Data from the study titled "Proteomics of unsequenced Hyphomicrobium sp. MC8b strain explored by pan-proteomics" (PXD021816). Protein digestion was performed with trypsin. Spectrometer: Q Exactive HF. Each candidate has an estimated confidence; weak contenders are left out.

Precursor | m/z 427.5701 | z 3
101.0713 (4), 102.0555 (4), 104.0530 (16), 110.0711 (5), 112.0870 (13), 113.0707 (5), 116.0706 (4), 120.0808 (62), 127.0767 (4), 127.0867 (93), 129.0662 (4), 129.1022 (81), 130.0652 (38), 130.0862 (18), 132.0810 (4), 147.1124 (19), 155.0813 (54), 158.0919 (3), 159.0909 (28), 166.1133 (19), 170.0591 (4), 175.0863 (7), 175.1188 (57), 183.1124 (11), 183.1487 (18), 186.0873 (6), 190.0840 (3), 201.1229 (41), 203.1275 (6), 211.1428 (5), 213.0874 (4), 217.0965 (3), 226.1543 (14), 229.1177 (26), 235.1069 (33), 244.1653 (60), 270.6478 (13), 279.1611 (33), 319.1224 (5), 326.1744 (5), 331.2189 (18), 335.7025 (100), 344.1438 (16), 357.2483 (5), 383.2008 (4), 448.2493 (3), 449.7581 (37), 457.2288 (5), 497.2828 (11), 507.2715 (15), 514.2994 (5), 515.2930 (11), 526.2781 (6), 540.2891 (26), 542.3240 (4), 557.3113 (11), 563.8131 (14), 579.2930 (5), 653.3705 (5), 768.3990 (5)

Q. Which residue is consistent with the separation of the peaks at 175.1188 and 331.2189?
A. The match is arginine (R): gap 156.1001, residue mass 156.1011.

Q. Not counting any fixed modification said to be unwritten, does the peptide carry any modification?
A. No modifications to list.

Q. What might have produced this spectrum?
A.
- GPLDLDLPERR (99%)

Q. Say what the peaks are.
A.
335.7025 y5²⁺
127.0867 a2
175.1188 y1
155.0813 b2
201.1229 int(LD-CO)
449.7581 y7²⁺
279.1611 y4²⁺
540.2891 y4-NH3
229.1177 int(LD)
166.1133 y2²⁺
331.2189 y2
183.1487 int(PL-CO)
344.1438 int(DLD)
507.2715 y8²⁺
563.8131 y9²⁺
112.0870 R-NH3 immonium
270.6478 y4-NH3²⁺
557.3113 y4
457.2288 int(LDLD)
653.3705 y5-NH3
211.1428 int(PL)
768.3990 y6-NH3
383.2008 int(PER)
102.0555 E immonium
158.0919 y1-NH3

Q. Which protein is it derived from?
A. Ribonuclease R (rnr, N0B6R4, Hyphomicrobium denitrificans), residues 323 to 333.

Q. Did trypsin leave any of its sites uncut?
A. 1 altogether: after R10.

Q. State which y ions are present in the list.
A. y1, y2, y4, y5, y7, y8 and y9.